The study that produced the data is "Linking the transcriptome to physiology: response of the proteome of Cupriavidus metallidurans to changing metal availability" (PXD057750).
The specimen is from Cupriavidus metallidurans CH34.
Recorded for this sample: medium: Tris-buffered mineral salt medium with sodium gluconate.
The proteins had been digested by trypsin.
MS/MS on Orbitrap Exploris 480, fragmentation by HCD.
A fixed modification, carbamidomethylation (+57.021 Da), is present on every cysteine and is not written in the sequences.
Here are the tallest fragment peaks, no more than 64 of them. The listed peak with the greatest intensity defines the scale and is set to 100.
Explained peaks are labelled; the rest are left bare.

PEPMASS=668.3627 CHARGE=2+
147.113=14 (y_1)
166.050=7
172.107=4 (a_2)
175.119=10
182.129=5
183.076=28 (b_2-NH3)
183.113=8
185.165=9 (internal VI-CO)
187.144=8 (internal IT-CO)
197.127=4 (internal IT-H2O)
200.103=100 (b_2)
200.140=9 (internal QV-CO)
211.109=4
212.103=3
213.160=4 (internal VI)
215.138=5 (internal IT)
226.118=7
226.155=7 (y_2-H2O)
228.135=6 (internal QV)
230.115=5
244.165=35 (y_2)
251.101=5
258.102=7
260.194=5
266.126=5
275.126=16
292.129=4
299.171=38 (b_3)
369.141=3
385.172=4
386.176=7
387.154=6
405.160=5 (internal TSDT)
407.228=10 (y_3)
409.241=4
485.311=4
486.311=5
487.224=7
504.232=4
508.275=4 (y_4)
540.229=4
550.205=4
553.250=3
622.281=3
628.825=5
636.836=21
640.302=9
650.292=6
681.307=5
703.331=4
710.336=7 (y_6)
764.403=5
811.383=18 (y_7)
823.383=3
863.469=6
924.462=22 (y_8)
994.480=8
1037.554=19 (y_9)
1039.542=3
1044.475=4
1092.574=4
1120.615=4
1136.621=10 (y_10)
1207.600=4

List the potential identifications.
AQVIITSDTYPK
Posterior probability: 0.99

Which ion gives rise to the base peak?
m/z 200.103 is due to b_2, that is, the first 2 residues (AQ), charge 1+.

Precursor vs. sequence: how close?
The m/z should be 668.3614 in theory, so the error is +2.0 ppm.

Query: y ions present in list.
y1, y2, y3, y4, y6, y7, y8, y9 and y10.